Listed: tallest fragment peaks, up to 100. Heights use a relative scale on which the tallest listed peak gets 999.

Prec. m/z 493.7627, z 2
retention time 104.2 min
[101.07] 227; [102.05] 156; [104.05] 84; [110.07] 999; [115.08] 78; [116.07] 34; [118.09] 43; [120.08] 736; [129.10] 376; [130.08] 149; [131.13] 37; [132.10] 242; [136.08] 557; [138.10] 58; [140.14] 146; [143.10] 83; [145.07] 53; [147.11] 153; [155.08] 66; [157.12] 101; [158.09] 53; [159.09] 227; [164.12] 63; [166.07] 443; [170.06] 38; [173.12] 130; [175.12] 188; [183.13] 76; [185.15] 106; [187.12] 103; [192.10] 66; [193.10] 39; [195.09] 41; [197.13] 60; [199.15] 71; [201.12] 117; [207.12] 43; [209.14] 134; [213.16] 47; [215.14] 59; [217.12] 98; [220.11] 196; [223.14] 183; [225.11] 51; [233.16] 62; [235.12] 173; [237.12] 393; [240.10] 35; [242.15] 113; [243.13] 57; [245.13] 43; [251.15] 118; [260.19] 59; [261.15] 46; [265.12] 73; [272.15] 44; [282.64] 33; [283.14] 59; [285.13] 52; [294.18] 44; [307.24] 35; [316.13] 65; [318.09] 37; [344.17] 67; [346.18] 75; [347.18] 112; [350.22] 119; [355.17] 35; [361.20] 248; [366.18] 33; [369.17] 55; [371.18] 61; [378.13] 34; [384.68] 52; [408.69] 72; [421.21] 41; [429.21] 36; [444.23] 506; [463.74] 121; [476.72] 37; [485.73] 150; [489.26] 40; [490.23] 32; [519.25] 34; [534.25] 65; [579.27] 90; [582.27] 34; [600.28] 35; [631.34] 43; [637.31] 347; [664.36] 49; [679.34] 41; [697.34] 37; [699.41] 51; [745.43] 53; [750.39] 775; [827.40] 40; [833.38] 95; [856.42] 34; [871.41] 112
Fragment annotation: Imm-E = 102.05 | Imm-H = 110.07 | Imm-F = 120.08 | y(1)-NH3 = 158.09 | Imm-W = 159.09 | y(1) = 175.12 | a(2) = 209.14 | y(2)-NH3 = 344.17 | b(3) = 350.22 | y(2) = 361.20 | y(6) 2+ = 444.23 | y(3) = 490.23 | y(4) = 637.31 | y(5) = 750.39
Peptide: VHLFEWR (confidence 99%)
Formula: C48H67N13O10; Calculated mass: 985.5134 Da; Matched intensity: 37%; Cleavages seen: 6 of 6; Measured neutral mass: 985.511 Da; Cleavage: one end was not made by the enzyme; Stretches of unproven order: none

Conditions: Origin (species): Homo sapiens. Recorded for this sample: material: saliva. Digest: trypsin. Run on Q Exactive.